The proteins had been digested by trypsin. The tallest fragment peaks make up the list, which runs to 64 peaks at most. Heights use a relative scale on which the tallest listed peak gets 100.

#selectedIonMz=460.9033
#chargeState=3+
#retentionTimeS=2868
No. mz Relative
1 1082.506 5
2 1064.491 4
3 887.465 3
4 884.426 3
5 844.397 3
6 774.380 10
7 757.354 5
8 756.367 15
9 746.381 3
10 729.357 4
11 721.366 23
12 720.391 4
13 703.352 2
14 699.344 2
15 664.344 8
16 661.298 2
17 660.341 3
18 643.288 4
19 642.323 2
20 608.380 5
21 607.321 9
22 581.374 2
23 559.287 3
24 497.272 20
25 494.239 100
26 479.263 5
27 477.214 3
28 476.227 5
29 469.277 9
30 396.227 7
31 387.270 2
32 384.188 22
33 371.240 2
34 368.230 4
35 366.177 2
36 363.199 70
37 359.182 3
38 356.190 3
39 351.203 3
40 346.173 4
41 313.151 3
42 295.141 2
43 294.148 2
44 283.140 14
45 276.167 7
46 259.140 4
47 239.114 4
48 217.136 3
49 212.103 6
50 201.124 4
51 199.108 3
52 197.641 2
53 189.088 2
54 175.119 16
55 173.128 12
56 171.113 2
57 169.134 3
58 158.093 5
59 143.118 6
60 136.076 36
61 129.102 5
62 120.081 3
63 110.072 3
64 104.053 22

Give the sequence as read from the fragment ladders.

Precursor m/z 460.9033, charge 3+, neutral mass 1379.688 Da.

y-ion ladder, read starting at the C-terminus, from H2O plus a proton (19.018):
y1 175.119: +156.101 = R
y2 276.167: +101.048 = T
y3 363.199: +87.032 = S
y4 494.239: +131.040 = M
y5 607.321: +113.082 = L/I
y6 664.344: +57.023 = G
y7 721.366: +57.022 = G
y8 884.426: +163.060 = Y
Gap from the last y ion to MH+: 496.27 = an unassigned stretch

b ladder as read from the N-terminus, with a proton (1.007) as the base:
b2 199.108: +198.101 = tentatively P + T, order unknown
b3 313.151: +114.043 = N
b4 384.188: +71.037 = A
b5 497.272: +113.084 = L/I
b6 660.341: +163.069 = Y
b(n) 774.380: +114.039 = maybe N, or G + G
b(n) 887.465: +113.085 = L/I

So far the sequence reads (198.101 Da)NALYGGLMSTR, with masses in place of the unread parts. I and L are not distinguished.

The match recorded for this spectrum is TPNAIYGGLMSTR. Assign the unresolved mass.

Gap 198.101 -> TP (198.100)
Total: 1379.687 Da calculated, 1379.688 Da from the precursor.

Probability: 99%
Matched peaks: {"y4+": 494.24, "y3+": 363.20, "Imm-Y": 136.08, "y7+": 721.37, "Imm-M": 104.05, "b4+": 384.19, "b5+": 497.27, "y1+": 175.12, "b8-H2O+": 756.37, "internal PNA": 283.14, "b8+": 774.38, "a5+": 469.28, "y5+": 607.32, "y6+": 664.34, "internal PNAI": 396.23, "y2+": 276.17, "internal PN": 212.10, "y4-H2O+": 476.23, "b8-NH3+": 757.35, "y1-NH3+": 158.09, "b5-H2O+": 479.26, "y3-NH3+": 346.17, "y2-NH3+": 259.14, "b6+": 660.34, "y4-NH3+": 477.21, "y8+": 884.43, "b2+": 199.11, "a4+": 356.19, "a8+": 746.38, "internal PNAIY": 559.29, "b9+": 887.47, "b3+": 313.15, "a2+": 171.11, "y7-H2O+": 703.35, "b4-H2O+": 366.18, "b6-H2O+": 642.32, "b7-H2O+": 699.34, "internal ST": 189.09, "b3-H2O+": 295.14}